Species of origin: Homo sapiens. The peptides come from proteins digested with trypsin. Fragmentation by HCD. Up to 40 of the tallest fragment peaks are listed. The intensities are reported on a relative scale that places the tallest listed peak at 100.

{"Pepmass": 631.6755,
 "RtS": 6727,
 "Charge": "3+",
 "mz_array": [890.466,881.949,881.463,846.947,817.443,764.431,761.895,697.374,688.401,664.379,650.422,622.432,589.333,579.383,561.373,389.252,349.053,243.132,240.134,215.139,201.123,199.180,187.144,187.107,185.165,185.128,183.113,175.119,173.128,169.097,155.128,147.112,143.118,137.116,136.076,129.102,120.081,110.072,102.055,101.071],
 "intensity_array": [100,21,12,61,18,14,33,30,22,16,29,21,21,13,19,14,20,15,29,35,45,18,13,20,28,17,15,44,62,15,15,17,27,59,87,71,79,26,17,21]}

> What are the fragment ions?
175.12 is y1 +R | 389.25 is y3 +LT | 589.33 is y5 +AE | 688.40 is y6 +V | 817.44 is y7 +E | 697.37 is y11^2+ | 761.90 is y12^2+ +E | 846.95 is y14^2+ +GI | 890.47 is y15^2+ +S | 201.12 is b2 +LS | 881.46 is y15-H2O^2+ | 881.95 is y15-NH3^2+ | 183.11 is b2-H2O | 240.13 is b3-H2O | 173.13 is a2 | 187.14 is internal LT-CO | 215.14 is internal LT | 243.13 is internal IE | 102.06 is immonium E | 136.08 is immonium Y

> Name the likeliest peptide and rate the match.
LSGIEERYKEVAELTR (prob. 99%)

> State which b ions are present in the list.
b2.

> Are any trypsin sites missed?
2 missed: after R7 and K9.